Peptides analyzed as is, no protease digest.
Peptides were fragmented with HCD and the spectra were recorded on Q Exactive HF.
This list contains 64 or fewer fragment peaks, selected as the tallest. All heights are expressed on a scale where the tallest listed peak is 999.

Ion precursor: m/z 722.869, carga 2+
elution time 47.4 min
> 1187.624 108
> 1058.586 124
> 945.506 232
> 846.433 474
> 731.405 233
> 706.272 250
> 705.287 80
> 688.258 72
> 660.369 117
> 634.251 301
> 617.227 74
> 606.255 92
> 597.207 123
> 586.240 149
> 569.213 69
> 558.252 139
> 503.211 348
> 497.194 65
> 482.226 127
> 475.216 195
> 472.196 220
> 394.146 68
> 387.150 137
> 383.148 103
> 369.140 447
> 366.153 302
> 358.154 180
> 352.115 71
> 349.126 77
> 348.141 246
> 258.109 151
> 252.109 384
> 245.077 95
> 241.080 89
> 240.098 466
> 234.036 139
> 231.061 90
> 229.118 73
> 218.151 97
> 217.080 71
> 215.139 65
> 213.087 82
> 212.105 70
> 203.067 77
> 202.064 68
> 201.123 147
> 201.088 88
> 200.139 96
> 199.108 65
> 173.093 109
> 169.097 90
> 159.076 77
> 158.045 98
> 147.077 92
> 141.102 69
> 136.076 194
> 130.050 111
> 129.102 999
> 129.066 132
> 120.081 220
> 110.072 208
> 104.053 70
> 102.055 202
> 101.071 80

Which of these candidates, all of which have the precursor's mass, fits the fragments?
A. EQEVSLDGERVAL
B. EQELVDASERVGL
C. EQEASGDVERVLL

B

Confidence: 0.99
Marked peaks: 846.433: y8, 240.098: b2-H2O, 369.140: b3-H2O, 731.405: y7, 945.506: y9, 102.055: a1, 258.109: b2, 387.150: b3, 482.226: b4-H2O, 1058.586: y10, 660.369: y6, 1187.624: y11, 241.080: b2-NH3, 101.071: Imm-Q